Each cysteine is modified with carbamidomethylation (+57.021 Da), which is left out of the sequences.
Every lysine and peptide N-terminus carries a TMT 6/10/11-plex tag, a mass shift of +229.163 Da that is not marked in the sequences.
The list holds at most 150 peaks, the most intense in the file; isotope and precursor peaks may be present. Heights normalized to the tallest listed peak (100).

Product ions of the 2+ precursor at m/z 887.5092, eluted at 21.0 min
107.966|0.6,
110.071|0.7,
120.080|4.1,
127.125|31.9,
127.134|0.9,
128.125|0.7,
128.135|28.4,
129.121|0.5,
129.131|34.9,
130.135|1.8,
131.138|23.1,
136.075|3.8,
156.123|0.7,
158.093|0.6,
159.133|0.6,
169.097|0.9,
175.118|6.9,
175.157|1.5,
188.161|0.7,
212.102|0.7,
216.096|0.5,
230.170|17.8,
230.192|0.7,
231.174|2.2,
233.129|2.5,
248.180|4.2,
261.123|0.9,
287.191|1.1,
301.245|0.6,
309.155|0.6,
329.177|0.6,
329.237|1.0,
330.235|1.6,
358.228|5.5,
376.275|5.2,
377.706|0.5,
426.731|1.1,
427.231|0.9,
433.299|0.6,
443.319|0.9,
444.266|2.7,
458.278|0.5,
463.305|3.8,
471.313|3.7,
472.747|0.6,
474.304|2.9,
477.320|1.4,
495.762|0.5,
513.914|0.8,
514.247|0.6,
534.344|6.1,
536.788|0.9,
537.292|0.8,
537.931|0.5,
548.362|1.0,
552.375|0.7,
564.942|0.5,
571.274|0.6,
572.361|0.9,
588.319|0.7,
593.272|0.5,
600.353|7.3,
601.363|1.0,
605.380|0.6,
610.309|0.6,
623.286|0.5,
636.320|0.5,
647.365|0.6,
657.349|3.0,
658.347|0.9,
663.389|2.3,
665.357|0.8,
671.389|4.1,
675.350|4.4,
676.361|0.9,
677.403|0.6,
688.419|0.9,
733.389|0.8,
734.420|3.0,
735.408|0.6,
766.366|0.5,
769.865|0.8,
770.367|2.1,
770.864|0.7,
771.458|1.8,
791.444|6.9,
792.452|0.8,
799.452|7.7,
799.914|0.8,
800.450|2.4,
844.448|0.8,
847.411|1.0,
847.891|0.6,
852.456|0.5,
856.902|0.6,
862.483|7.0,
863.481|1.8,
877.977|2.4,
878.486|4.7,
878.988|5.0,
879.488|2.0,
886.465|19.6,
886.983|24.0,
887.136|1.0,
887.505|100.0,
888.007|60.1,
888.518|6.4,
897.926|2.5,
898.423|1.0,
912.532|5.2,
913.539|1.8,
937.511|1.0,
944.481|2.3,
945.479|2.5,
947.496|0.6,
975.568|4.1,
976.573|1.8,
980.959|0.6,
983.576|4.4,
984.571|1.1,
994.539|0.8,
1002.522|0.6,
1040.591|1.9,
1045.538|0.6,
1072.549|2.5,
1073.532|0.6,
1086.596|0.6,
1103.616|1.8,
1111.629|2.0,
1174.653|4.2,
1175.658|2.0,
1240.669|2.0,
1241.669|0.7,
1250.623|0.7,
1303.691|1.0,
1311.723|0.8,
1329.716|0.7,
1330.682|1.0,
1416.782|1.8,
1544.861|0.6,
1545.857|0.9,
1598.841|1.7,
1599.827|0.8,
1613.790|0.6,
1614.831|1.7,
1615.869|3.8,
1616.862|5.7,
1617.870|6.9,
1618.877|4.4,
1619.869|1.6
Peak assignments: 376.28 y1, 463.31 y2, 534.34 y3, 663.39 y4, 734.42 y5, 791.44 y6, 862.48 y7, 975.57 y8, 1103.62 y9, 1174.65 y10, 1303.69 y11, 1416.78 y12, 287.19 b1, 358.23 b2, 471.31 b3, 600.35 b4, 671.39 b5, 799.45 b6, 912.53 b7, 983.58 b8, 1040.59 b9, 1111.63 b10, 1240.67 b11, 1311.72 b12, 1086.60 y9-NH3, 735.41 y13-H2O 2+, 330.24 a2, 443.32 a3, 572.36 a4, 771.46 a6, 887.51 precursor 2+, 230.17 cleaved tag, 127.13 reporter, 127.13 reporter, 128.13 reporter, 128.14 reporter, 129.13 reporter, 130.14 reporter, 131.14 reporter, 231.17 cleaved tag iso1, 792.45 y6 iso1, 800.45 b6 iso1, 863.48 y7 iso1, 888.01 precursor 2+ iso1, 913.54 b7 iso1, 976.57 y8 iso1, 984.57 b8 iso1, 1175.66 y10 iso1, 1241.67 b11 iso1
Best match: GALEAQLAGAEASK
How sure: high, 99%
Modifications: only the fixed ones | Elemental formula: C71[13C]8H134N18[15N]2O25 | Calculated mass: 1773.0038 Da | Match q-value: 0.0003 | Protein: HlyD family secretion protein (D0Y83_04730, A0A5P6N9F8) | Protein positions: 225-238 | Precursor neutral mass: 1773.004 Da | Residues whose order the peaks leave open: none

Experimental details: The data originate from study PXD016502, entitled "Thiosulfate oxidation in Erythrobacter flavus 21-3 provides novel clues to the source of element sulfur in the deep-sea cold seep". Sample organism: Qipengyuania flava. The sample: strain: 21-3; genome: CP032228; material: cells; genotype: wild type; medium: 2216E marine broth in artificial seawater. Proteolytic enzyme: trypsin. Instrument: Q Exactive Plus (fragmentation by HCD).